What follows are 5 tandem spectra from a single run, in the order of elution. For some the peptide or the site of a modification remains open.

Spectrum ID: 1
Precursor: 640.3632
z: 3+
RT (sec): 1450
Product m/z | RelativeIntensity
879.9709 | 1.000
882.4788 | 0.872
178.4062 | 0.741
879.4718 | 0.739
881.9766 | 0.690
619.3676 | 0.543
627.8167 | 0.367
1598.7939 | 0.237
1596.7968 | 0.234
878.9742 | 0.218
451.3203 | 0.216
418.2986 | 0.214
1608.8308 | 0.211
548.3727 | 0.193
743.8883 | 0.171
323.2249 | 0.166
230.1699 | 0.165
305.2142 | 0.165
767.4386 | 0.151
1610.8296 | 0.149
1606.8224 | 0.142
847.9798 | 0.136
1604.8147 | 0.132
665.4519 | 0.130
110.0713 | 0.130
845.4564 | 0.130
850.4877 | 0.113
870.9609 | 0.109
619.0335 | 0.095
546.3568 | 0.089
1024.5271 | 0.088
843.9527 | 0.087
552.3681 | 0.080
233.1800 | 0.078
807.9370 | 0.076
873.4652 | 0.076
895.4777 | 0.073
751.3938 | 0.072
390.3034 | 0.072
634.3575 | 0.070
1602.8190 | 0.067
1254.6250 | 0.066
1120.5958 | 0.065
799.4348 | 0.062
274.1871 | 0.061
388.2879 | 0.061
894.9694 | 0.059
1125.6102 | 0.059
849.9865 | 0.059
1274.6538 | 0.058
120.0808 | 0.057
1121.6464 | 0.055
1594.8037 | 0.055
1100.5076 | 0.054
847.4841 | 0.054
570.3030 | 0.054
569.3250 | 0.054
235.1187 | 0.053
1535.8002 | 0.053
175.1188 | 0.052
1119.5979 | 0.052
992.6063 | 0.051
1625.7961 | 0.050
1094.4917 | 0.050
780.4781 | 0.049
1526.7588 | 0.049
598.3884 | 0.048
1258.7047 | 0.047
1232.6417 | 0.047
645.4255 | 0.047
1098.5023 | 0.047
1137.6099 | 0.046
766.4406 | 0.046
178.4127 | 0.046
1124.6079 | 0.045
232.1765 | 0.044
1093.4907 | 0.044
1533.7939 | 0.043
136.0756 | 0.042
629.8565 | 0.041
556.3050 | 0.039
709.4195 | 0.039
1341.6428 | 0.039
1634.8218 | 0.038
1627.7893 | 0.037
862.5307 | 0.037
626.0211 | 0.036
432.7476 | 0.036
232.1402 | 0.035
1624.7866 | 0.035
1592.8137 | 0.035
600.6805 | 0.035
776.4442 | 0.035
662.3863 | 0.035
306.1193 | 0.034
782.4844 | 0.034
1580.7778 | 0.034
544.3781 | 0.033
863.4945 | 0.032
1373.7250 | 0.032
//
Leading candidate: [TMTpro]-LQVSQQEDITK[TMTpro] plus a sodium ion in place of a proton (+21.982 Da), site not determined [40%] or something unlisted [60%]
Peak labels:
305.2142: intact tag
390.3034: a1
418.2986: b1
451.3203: y1
546.3568: b2
552.3681: y2
634.3575: precursor-H2O³⁺
645.4255: b3
665.4519: y3
751.3938: y10²⁺
780.4781: y4
1254.6250: b8
1274.6538: y8
1373.7250: y9

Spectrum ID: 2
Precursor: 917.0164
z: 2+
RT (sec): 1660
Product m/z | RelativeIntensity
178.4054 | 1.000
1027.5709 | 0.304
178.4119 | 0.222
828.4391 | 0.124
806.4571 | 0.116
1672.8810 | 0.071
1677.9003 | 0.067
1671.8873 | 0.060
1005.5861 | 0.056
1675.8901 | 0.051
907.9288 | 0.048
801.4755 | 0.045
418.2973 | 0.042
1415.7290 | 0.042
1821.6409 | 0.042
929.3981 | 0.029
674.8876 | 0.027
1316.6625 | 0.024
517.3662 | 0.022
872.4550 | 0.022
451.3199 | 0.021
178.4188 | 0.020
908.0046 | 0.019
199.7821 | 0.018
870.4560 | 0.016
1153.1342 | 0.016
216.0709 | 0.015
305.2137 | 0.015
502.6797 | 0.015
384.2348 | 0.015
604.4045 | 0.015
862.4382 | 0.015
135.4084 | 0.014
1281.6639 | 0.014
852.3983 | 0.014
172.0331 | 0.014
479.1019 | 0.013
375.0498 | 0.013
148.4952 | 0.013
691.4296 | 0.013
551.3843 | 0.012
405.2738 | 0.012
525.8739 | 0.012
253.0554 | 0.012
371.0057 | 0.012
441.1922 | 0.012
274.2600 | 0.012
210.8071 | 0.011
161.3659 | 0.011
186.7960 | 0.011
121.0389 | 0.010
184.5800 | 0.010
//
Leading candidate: [TMTpro]-LVSSDPEINTK[TMTpro] and a sodium ion in place of a proton (+21.982 Da), position not fixed by the fragments [90%]
Species: Homo sapiens
Peak labels:
305.2137: intact tag
418.2973: b1
451.3199: y1
517.3662: b2
604.4045: b3
691.4296: b4
806.4571: b5
908.0046: precursor-H2O²⁺
1027.5709: y6
1281.6639: b9
1316.6625: y9
1415.7290: y10

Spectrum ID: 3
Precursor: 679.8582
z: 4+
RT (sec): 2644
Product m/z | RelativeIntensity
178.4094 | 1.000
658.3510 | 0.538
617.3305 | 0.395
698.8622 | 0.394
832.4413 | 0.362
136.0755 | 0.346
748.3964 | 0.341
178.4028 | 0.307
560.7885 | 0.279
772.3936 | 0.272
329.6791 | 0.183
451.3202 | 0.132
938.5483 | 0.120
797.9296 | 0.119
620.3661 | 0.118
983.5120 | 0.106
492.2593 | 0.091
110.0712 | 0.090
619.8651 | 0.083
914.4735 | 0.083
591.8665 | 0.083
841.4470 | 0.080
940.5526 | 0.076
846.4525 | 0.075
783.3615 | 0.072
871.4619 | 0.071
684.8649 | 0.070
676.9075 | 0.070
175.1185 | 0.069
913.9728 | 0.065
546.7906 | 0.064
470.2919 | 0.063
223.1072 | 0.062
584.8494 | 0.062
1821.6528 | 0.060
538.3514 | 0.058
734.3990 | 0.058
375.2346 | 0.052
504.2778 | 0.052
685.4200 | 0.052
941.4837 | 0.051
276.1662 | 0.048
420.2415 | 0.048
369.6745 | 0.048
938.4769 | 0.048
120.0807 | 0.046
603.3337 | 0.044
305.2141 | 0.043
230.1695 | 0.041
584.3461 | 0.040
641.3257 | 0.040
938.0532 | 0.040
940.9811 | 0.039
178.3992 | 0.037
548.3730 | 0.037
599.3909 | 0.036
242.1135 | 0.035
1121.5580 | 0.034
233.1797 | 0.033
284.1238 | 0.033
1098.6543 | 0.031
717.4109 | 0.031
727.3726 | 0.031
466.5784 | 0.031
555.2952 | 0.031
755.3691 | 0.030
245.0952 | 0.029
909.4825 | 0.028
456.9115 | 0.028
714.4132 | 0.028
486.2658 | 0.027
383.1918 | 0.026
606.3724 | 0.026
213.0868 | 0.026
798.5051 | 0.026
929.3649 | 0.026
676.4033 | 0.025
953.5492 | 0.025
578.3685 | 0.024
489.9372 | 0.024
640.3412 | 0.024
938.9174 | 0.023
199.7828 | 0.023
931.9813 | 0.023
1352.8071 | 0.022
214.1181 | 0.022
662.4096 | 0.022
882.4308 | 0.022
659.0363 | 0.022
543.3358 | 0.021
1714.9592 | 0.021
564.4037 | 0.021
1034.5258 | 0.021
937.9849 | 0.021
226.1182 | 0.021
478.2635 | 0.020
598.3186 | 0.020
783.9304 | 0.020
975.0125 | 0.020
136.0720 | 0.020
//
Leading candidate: [TMTpro]-DSPLEHHLYVVSYVNPGEVTR at M+1 [99%]
Modified residues: a TMTpro tag on the N-terminus
Elemental formula: C116[13C]7H188N30[15N]2O37
Species: Homo sapiens
Peak labels:
110.0712: immonium H
136.0755: immonium Y
175.1185: y1
214.1181: VN internal
276.1662: y2
284.1238: PGE internal
305.2141: intact tag
329.6791: y6²⁺
375.2346: y3
383.1918: PGEV internal
420.2415: b1
486.2658: y4-H2O
492.2593: b6²⁺
504.2778: y4
560.7885: b7²⁺
617.3305: b8²⁺
640.3412: y6-H2O
641.3257: y6-NH3
658.3510: y6
698.8622: b9²⁺
717.4109: b4
748.3964: b10²⁺
755.3691: y7-NH3
772.3936: y7
797.9296: b11²⁺
832.4413: b12-H2O²⁺
841.4470: b12²⁺
846.4525: b5
871.4619: y8
913.9728: b13-H2O²⁺
914.4735: b13-H2O²⁺ 13C
983.5120: b6
1034.5258: y9
1121.5580: y10

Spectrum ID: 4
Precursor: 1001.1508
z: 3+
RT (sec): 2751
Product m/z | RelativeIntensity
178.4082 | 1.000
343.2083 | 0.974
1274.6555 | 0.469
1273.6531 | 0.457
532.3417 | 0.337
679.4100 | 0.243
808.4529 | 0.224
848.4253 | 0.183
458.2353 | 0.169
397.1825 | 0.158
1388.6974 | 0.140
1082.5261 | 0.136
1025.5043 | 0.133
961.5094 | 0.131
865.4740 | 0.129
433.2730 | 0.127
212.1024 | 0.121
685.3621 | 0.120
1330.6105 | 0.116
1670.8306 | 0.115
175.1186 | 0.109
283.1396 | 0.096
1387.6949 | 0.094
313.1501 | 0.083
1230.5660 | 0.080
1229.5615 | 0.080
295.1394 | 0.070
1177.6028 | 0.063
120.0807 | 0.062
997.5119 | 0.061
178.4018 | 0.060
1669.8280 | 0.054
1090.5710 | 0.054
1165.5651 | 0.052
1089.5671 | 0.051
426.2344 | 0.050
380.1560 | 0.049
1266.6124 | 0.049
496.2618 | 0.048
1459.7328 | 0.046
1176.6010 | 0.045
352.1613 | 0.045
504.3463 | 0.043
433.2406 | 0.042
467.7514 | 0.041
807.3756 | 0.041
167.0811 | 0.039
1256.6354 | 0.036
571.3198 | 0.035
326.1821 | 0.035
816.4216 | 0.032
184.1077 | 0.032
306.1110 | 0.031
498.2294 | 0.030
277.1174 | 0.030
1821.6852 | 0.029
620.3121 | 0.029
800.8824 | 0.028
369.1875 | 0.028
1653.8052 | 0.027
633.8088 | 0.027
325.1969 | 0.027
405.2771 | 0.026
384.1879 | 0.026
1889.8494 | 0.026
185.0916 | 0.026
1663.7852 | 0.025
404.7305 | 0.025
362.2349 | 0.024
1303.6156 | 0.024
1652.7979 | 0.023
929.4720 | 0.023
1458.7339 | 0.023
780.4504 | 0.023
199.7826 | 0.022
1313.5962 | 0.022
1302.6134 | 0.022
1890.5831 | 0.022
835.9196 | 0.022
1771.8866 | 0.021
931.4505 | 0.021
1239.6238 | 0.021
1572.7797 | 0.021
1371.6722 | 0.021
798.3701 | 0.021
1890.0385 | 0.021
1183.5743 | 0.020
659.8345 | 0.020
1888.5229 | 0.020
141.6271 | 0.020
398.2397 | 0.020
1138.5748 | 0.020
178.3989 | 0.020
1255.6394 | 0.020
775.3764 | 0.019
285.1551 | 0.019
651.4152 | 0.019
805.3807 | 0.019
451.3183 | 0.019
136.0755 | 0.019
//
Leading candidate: [TMTpro]-GAVFEGC[Carbamidomethyl]GM[Oxidation]TPNANPSQIYNIDPAR at M+2 [99%]
Modified residues: a TMTpro tag on the N-terminus, carbamidomethylation on C7 and oxidation on M9
Elemental formula: C122[13C]7H200N34[15N]2O42S2
Species: Homo sapiens
Peak labels:
120.0807: immonium F
136.0755: immonium Y
167.0811: PS-H2O internal
175.1186: y1
184.1077: PN-CO internal
185.0916: PS internal
212.1024: PN internal
277.1174: FE internal
283.1396: PNA internal
295.1394: TPN-H2O internal
306.1110: GM[Oxidation]T internal
313.1501: TPN internal
325.1969: y3-H2O
326.1821: y3-NH3
343.2083: y3
362.2349: b1
384.1879: TPNA internal
397.1825: PNAN internal
405.2771: a2
426.2344: PSQI internal
433.2730: b2
458.2353: y4
504.3463: a3
532.3417: b3
571.3198: y5
651.4152: a4
679.4100: b4
685.3621: y6
808.4529: b5
848.4253: y7
865.4740: b6
961.5094: y8
997.5119: a7
1025.5043: b7
1082.5261: b8
1089.5671: y9
1090.5710: y9 13C
1165.5651: b9-CH4SO
1176.6010: y10
1177.6028: y10 13C
1229.5615: b9
1230.5660: b9 13C
1255.6394: y11-H2O
1256.6354: y11-NH3
1266.6124: b10-CH4SO
1273.6531: y11
1274.6555: y11 13C
1302.6134: a10
1303.6156: a10 13C
1330.6105: b10
1387.6949: y12
1388.6974: y12 13C
1458.7339: y13
1459.7328: y13 13C
1572.7797: y14
1652.7979: y15-NH3
1653.8052: y15-NH3 13C
1669.8280: y15
1670.8306: y15 13C

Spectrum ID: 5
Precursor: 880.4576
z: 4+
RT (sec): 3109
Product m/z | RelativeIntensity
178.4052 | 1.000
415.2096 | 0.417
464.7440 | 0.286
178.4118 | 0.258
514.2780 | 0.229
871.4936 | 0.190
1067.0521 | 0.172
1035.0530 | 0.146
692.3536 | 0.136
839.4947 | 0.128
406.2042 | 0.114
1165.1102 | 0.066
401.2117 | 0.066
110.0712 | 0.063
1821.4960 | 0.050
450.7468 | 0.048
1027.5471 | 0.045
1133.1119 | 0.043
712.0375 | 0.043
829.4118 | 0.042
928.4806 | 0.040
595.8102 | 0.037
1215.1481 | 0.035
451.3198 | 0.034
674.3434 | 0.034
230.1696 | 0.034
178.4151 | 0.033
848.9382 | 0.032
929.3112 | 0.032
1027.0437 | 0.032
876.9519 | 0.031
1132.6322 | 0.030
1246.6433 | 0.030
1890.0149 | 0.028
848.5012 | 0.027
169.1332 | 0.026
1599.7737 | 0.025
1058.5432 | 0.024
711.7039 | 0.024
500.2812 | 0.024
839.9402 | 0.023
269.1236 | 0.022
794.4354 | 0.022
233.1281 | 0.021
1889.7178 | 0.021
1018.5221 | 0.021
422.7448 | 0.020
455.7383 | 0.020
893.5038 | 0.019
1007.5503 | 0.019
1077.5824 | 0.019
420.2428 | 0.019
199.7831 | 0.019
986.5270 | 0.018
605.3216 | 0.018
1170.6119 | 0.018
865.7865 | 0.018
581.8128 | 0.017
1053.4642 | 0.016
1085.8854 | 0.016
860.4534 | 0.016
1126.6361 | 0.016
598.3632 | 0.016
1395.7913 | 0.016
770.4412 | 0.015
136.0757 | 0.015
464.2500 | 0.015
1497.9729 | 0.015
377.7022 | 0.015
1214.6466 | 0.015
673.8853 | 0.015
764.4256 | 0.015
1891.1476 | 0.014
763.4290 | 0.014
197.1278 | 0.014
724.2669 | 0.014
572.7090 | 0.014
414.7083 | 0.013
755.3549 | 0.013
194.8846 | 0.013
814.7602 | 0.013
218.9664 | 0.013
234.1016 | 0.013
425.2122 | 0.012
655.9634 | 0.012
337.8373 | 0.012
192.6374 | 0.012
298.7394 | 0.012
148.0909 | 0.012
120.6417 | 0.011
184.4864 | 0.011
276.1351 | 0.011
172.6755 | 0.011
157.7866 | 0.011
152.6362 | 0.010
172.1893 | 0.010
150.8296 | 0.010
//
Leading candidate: [TMTpro]-N[Deamidated]NASHVVYPVPGNLEEEEWVRPVM[Oxidation]K[TMTpro] [80%] or [TMTpro]-NN[Deamidated]ASHVVYPVPGNLEEEEWVRPVM[Oxidation]K[TMTpro] [5%] or something unlisted [15%]
The site of the modification is ambiguous.
Species: Homo sapiens
Peak labels (top candidate):
110.0712: immonium H
136.0757: immonium Y
269.1236: PGN internal
406.2042: b5-H2O²⁺
415.2096: b5²⁺
420.2428: b1
451.3198: y1
455.7383: b6-H2O²⁺
464.7440: b6²⁺
514.2780: b7²⁺
595.8102: b8²⁺
605.3216: b3
673.8853: y8-H2O²⁺
674.3434: b4-H2O
692.3536: b4
711.7039: y15³⁺
712.0375: y15³⁺ 13C
829.4118: b5
928.4806: b6
986.5270: y14-CH4SO²⁺
1018.5221: y14²⁺
1027.5471: b7
1035.0530: y15-CH4SO²⁺
1058.5432: y15-NH3²⁺
1067.0521: y15²⁺
1133.1119: y17-CH4SO²⁺
1165.1102: y17²⁺
1214.6466: y18-CH4SO²⁺
1215.1481: y18-CH4SO²⁺ 13C
1246.6433: y18²⁺

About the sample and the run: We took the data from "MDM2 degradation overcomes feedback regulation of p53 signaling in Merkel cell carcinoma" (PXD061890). Derived from Homo sapiens. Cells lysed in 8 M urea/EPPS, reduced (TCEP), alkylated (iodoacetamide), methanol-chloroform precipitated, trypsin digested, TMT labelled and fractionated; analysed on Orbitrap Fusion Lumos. The proteins underwent trypsin digestion. Setup: Orbitrap Fusion Lumos, HCD.